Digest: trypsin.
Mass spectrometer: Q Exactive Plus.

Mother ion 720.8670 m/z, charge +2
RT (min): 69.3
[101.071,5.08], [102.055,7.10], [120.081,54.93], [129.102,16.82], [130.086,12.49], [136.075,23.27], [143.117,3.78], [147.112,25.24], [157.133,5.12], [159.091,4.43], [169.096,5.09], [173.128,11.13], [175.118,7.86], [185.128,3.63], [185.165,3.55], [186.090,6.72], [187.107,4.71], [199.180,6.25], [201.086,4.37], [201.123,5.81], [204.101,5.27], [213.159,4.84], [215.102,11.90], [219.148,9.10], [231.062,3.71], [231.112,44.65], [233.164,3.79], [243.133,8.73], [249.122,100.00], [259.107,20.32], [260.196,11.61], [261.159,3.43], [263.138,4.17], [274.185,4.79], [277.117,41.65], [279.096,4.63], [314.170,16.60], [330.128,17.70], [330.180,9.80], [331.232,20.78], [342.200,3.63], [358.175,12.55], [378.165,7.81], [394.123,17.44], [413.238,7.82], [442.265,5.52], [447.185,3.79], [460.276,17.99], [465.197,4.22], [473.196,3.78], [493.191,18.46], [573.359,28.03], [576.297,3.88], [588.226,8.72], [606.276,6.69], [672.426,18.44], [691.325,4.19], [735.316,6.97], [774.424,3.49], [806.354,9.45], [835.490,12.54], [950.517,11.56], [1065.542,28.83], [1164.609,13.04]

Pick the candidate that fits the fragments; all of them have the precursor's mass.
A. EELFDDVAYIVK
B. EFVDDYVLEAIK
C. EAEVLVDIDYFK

Option B.

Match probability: 99%
Matched peaks: a(1) 102.06, F immonium 120.08, y(1)-H2O 129.10, y(1)-NH3 130.09, Y immonium 136.08, y(1) 147.11, internal AI-CO 157.13, internal AI 185.13, internal VL-CO 185.17, internal VD-CO 187.11, internal EA 201.09, internal VL 213.16, internal VD 215.10, internal DD 231.06, internal LE 243.13, a(2) 249.12, b(2)-H2O 259.11, y(2) 260.20, internal YV 263.14, b(2) 277.12, internal DY 279.10, internal LEA 314.17, internal VDD 330.13, y(3) 331.23, internal VLE 342.20, b(3)-H2O 358.18, internal DYV 378.17, internal DDY 394.12, internal VLEA 413.24, y(4)-H2O 442.27, y(4) 460.28, internal VDDY 493.19, y(5) 573.36, b(5)-H2O 588.23, y(6) 672.43, y(7) 835.49, y(8) 950.52, y(9) 1065.54, y(10) 1164.61